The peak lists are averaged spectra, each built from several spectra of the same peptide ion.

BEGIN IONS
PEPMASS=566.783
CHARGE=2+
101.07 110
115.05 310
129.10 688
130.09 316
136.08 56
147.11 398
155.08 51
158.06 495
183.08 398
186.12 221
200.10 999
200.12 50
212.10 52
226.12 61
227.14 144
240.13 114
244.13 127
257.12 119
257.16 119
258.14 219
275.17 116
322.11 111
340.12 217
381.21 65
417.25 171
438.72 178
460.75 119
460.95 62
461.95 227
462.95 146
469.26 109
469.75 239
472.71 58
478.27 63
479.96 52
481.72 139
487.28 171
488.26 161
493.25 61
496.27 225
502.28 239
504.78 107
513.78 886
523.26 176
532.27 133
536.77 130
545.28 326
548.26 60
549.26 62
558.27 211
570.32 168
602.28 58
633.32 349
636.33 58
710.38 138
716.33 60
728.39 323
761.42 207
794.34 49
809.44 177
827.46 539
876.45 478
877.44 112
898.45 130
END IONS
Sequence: [Carbamyl]-NVDKTDAAQK [0.99]
Molecular formula: C45H77N15O19
Calculated monoisotopic mass: 1131.5520 Da
Matched intensity: 36%
Backbone bonds with an ion: 8 of 9
Order not fixed by the main ion series: none
Peak annotations: 101.07: Imm-Q, 129.10: y1-H2O+, 130.09: y1-NH3+, 147.11: y1+, 158.06: b1+, 257.12: b2+, 257.16: y2-H2O+, 258.14: y2-NH3+, 275.17: y2+, 381.21: y7++, 417.25: y4+, 438.72: y8++, 488.26: y9++, 532.27: y5+, 558.27: parent-NH3++, 633.32: y6+, 716.33: b6+, 761.42: y7+, 876.45: y8+, 877.44: y8+ isotope

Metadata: The sample is from Escherichia coli. Tandem mass spectra were obtained by HCD.